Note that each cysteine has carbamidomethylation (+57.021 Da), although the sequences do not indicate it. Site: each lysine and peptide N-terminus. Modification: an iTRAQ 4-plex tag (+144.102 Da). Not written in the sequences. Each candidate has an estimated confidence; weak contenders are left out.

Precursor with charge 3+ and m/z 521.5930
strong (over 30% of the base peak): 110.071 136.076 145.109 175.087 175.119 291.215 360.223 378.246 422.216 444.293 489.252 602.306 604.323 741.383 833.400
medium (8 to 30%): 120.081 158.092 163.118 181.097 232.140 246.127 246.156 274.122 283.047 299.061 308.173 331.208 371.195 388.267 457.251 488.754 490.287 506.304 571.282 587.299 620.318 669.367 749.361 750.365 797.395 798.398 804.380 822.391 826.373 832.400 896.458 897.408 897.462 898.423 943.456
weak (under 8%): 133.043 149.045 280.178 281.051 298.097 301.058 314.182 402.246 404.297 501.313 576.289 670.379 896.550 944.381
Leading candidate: YNPTW[+15.9949]HCIVGR
Certainty: 90%
Mods: oxidation on W5 | Bonds covered: 9 of 10 | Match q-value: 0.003 | Neutral mass: 1561.757 Da
Labelled peaks: {"immonium H": 110.071, "immonium C(cam)": 133.043, "immonium Y": 136.076, "whole tag": 145.109, "y1-NH3": 158.092, "y1": 175.119, "y2": 232.140, "CI-CO internal": 246.127, "CI internal": 274.122, "a1": 280.178, "HC internal": 298.097, "b1": 308.173, "y3-NH3": 314.182, "y3": 331.208, "y6^2": 371.195, "b2": 422.216, "y4": 444.293, "y9^2": 571.282, "y5-NH3": 587.299, "b4-H2O": 602.306, "y5": 604.323, "b4": 620.318, "y6": 741.383, "b5-H2O": 804.380, "b5": 822.391, "y7": 943.456}

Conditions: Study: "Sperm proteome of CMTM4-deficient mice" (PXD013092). Source species: Mus musculus. Sample details: material: sperm; itraq mix: Cmtm4 knockout and wild type. Proteins were cut into peptides with trypsin. The measurements were made on Q Exactive.